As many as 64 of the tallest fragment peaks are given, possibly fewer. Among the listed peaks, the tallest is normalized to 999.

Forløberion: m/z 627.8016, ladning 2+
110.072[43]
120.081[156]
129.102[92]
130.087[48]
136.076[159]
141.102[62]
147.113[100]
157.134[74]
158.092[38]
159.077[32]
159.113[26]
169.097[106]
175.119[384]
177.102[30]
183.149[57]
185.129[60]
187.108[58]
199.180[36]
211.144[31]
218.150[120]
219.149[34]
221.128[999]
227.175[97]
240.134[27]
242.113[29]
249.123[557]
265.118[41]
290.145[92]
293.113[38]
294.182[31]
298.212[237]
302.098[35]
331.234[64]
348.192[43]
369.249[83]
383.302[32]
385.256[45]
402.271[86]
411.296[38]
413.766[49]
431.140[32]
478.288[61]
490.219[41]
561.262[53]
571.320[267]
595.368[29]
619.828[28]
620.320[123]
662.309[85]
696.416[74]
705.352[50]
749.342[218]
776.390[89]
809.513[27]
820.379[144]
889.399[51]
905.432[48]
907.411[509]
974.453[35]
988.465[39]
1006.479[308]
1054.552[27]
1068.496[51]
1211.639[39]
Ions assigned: y1 +R at 175.119, y2 +D at 290.145, y5 +AAE at 561.262, y6 +T at 662.309, y7 +S at 749.342, y8 +A at 820.379, y9 +S at 907.411, y10 +V at 1006.479, b2 +TF at 249.123, b3 +V at 348.192, y1-NH3 at 158.092, y9-H2O at 889.399, y10-H2O at 988.465, a2 at 221.128, SA internal at 159.077, VS-CO internal at 159.113, VS-H2O internal at 169.097, VS internal at 187.108, immonium F at 120.081
Candidates, best first: {"TFVSASTAAEDR": "99%"}
Formula: C52H83N15O21 | Mass error: -0.1 ppm | Intensity explained: 57% | Backbone bonds with an ion: 8 of 11 | Measured neutral mass: 1253.589 Da

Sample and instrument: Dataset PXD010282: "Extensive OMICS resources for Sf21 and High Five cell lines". Species listed for the study: Spodoptera frugiperda and Trichoplusia ni. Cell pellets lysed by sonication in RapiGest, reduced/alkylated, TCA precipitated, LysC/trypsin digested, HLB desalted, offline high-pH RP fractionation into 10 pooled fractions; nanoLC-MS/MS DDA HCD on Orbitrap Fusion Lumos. Recorded for this sample: strain: Sf21; material: cells; extract: tryptic peptides, high pH reversed-phase prefractionated; method: MaxQuant Andromeda peak list, HCD FTMS. Cleaved with trypsin. Multiply charged fragments may be listed at their singly charged m/z, since the data were charge-deconvoluted.